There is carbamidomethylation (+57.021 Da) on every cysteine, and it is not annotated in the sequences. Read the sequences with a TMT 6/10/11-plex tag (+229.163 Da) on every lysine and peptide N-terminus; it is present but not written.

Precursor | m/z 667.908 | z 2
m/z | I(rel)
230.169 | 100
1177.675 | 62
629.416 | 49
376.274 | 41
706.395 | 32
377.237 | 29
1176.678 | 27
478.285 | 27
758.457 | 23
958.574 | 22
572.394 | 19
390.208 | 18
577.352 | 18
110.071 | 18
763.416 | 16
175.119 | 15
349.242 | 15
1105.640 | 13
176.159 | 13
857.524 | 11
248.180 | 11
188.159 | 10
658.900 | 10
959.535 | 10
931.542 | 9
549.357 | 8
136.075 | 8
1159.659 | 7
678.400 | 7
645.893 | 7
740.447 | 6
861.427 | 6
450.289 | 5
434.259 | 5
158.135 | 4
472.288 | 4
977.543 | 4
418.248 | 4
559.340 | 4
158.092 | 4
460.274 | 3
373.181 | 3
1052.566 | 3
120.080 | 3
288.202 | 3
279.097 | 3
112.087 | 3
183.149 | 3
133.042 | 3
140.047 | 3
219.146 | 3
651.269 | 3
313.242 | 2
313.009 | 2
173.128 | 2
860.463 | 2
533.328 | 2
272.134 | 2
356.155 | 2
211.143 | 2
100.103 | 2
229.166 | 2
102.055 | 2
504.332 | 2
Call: FTVEGPVK
P(correct): 0.99
PTMs: only the fixed ones
Elemental formula: C57[13C]8H105N11[15N]2O16
Matched intensity: 62%
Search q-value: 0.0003
From protein: Intraflagellar transport protein 140 homolog (NEMVEDRAFT_v1g122551, A7SLF0)
Residues: 16-23
Taxon: Nematostella vectensis
Observed mass: 1333.801 Da
Stretches of unproven order: none
Labelled peaks: 102.055 -> imm E | 120.080 -> imm F | 230.169 -> tag ion | 349.242 -> a1 | 376.274 -> y1 | 377.237 -> b1 | 450.289 -> a2 | 460.274 -> b2-H2O | 478.285 -> b2 | 549.357 -> a3 | 559.340 -> b3-H2O | 572.394 -> y3 | 577.352 -> b3 | 629.416 -> y4 | 658.900 -> precursor-H2O²⁺ | 678.400 -> a4 | 706.395 -> b4 | 740.447 -> y5-H2O | 758.457 -> y5 | 763.416 -> b5 | 857.524 -> y6 | 860.463 -> b6 | 931.542 -> a7 | 958.574 -> y7 | 959.535 -> b7

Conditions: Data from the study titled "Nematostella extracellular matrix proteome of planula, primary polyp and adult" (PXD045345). Sample organism: Nematostella vectensis. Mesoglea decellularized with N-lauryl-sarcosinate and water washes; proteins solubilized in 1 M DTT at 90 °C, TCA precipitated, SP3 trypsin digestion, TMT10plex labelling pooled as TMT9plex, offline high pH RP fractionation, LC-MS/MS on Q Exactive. Recorded for this sample: material: decellularized mesoglea (extracellular matrix). Protease: trypsin. Data were collected on Q Exactive.